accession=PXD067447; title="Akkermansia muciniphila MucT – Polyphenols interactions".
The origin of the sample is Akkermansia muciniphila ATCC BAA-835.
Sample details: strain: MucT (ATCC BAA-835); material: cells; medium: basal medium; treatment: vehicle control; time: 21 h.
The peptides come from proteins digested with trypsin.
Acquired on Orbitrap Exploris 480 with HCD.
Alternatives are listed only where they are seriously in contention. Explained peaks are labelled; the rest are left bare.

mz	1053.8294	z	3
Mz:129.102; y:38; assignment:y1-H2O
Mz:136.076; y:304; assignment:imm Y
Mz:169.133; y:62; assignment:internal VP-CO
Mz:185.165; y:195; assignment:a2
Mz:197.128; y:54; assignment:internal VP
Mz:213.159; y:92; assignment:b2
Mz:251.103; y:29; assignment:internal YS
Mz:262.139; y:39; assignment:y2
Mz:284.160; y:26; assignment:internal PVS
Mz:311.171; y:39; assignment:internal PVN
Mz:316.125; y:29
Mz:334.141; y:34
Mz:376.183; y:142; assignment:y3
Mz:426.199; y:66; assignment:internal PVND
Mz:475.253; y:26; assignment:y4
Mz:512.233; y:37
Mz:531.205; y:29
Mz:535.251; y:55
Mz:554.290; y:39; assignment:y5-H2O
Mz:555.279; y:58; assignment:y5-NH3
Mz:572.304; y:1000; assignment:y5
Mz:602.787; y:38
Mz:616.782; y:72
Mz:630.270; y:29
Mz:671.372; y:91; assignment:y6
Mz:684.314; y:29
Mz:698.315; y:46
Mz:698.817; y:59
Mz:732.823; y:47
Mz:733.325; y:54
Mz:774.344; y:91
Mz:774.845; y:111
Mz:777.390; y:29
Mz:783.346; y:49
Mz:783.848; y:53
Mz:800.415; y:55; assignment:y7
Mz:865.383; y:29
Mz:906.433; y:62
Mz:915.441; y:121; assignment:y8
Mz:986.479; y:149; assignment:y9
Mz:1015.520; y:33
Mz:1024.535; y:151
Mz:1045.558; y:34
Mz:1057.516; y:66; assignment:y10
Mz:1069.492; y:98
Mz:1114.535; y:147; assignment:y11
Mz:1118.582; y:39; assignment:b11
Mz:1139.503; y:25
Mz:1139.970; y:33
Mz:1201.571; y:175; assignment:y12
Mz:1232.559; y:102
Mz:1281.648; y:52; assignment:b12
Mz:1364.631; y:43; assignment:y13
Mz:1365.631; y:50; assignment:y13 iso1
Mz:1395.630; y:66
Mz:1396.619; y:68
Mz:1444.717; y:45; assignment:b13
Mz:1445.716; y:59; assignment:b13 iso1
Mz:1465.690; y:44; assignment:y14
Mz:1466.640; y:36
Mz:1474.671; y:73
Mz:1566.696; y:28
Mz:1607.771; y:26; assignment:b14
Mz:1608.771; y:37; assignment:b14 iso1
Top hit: IVPVSGVEHAEYYYSTYSGAADEVPVNDK
ID confidence: very strong
Not ruled out: n/a
PTMs: none | Elemental formula: C142H207N33O49 | Theoretical neutral mass: 3158.4720 Da | Intensity explained: 66% | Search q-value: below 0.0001 | Taxon: Akkermansia muciniphila